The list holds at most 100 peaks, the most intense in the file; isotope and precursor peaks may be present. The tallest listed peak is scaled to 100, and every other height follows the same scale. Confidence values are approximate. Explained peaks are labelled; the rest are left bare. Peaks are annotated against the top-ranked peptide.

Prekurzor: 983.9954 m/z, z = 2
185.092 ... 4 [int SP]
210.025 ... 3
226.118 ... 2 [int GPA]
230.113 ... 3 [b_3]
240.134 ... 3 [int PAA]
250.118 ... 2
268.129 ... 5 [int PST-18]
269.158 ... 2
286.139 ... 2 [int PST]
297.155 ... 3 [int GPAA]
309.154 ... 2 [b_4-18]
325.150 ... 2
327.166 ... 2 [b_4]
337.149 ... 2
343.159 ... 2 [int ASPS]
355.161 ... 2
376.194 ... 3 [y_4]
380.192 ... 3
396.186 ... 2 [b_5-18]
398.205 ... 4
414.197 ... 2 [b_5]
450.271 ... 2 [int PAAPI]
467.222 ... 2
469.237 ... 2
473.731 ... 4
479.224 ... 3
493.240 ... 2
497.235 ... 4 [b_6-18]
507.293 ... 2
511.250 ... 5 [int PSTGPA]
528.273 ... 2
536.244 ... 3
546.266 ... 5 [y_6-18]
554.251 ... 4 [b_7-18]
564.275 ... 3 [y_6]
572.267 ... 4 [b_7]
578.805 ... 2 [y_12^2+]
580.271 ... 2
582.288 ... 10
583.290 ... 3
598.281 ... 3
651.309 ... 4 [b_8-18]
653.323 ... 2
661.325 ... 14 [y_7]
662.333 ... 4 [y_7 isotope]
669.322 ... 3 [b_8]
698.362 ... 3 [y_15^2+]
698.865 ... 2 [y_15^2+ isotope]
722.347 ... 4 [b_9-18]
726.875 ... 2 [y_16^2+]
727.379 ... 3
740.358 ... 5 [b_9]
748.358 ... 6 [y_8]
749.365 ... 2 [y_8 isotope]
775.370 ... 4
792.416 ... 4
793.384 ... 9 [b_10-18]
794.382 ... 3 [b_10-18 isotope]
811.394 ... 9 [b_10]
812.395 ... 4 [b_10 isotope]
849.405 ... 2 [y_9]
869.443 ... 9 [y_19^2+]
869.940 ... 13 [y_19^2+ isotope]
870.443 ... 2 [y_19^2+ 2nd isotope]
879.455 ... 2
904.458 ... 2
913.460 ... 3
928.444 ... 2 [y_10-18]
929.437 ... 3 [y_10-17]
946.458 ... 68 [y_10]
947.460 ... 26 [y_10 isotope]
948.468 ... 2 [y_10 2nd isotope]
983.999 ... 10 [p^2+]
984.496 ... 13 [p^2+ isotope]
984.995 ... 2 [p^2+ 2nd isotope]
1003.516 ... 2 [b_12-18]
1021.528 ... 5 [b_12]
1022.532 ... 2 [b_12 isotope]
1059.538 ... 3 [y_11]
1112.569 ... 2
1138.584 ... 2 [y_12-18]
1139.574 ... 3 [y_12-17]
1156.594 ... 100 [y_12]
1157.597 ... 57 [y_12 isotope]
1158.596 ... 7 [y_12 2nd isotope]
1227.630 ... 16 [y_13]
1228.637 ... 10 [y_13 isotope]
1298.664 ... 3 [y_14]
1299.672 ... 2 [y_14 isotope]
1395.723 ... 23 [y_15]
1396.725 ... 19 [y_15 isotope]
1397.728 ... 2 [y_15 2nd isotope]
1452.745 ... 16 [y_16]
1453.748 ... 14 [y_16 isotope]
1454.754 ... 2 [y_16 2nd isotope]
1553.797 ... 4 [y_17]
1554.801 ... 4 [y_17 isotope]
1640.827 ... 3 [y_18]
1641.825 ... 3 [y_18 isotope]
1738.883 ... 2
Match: AASPSTGPAAPIPTSPSTSGGR (confidence 99%)
Molecular formula: C82H135N25O31
Calculated monoisotopic mass: 1965.9756 Da
Bond coverage: 15 of 21
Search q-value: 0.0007
Neutral mass: 1965.976 Da
Termini: one end was not made by the enzyme

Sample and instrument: The study covers Leishmania tarentolae and Trypanosoma cruzi cruzi. The proteins underwent trypsin digestion. Spectrometer: Q Exactive.